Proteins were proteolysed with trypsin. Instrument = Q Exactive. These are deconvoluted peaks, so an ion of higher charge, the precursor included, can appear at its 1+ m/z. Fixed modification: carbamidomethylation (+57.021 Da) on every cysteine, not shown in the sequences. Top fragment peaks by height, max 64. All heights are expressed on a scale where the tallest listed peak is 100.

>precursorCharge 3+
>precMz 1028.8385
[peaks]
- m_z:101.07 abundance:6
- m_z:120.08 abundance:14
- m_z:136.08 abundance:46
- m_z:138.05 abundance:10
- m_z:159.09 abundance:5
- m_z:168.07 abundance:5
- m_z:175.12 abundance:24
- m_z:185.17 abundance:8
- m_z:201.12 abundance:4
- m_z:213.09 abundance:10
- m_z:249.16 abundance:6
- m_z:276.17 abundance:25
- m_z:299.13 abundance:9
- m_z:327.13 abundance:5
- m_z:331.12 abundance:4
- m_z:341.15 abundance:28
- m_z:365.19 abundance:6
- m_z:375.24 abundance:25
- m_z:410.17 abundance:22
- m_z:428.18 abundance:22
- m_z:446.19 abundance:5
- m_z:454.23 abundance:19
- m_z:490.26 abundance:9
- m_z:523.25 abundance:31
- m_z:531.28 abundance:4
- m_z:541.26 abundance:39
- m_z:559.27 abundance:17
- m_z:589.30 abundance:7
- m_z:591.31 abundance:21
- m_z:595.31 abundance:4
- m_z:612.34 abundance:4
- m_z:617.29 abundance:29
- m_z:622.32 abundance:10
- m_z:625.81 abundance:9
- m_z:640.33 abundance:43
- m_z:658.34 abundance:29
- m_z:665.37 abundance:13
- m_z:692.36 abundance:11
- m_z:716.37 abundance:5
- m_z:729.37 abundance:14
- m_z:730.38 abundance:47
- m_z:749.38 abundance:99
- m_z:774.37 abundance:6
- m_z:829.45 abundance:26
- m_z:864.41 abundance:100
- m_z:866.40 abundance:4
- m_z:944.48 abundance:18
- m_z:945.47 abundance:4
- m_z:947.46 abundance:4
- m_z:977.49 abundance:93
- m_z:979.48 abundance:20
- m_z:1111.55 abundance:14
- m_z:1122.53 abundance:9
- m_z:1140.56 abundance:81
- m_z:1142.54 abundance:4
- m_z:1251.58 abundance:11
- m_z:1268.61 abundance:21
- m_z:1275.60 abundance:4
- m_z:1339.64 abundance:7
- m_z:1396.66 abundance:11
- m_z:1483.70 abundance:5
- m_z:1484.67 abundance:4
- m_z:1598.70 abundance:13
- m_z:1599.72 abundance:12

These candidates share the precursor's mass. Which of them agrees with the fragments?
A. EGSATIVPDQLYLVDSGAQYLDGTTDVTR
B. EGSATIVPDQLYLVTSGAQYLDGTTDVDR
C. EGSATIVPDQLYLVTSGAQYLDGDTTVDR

Candidate A.

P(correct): 99%
Identified fragments: imm. Q (101.07), imm. Y (136.08), y1 (175.12), internal VT (201.12), internal PD (213.09), y2 (276.17), b4-H2O (327.13), internal DSGA (331.12), internal PDQ (341.15), y3 (375.24), b5-H2O (428.18), b5 (446.19), internal PDQL (454.23), y4 (490.26), a6 (531.28), b6-H2O (541.26), b6 (559.27), y5 (591.31), internal PDQLY (617.29), y11-H2O²⁺ (625.81), b7-H2O (640.33), b7 (658.34), y6 (692.36), internal PDQLYL (730.38), y7 (749.38), y8 (864.41), y9 (977.49), b11 (1111.55), y10-H2O (1122.53), y10 (1140.56), y11-NH3 (1251.58), y11 (1268.61), y12 (1339.64), y13 (1396.66), y14 (1483.70)